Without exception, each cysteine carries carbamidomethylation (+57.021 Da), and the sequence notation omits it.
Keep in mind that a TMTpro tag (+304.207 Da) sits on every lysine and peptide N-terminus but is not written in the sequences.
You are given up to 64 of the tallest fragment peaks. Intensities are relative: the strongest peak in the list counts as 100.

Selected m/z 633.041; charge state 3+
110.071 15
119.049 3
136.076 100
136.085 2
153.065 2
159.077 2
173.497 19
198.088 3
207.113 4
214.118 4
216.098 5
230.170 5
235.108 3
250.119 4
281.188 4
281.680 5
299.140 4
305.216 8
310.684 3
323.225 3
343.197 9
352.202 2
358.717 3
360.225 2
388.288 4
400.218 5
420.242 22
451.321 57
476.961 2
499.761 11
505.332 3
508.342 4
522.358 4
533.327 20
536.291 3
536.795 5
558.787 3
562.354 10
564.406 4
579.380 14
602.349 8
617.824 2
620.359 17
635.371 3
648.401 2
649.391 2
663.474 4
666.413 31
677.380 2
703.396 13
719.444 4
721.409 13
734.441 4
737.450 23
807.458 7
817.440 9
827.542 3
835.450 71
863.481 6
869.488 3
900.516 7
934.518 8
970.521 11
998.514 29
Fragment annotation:
110.071: immonium H
136.076: immonium Y
305.216: tag ion
451.321: y1
536.291: b7++
564.406: y2
617.824: b8++
635.371: b3
663.474: y3
734.441: b4
863.481: b5
934.518: b6
Peptide: TQTVQ[Deamidated]AHYVLK
Estimated probability: 0.98
Close rivals: nothing close
Elemental formula: C74[13C]14H143N17[15N]4O24
Calculated monoisotopic mass: 1896.0966 Da
Explained intensity: 32%
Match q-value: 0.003
Protein match: Alpha-2-macroglobulin (A2M, Q7SIH1)
Species: Bos taurus
Stretches of unproven order: T1-T3

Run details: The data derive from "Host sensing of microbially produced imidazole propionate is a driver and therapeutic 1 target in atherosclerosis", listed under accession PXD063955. Taxonomy: Mus musculus. The proteins underwent trypsin digestion. These are HCD spectra acquired on Orbitrap Fusion.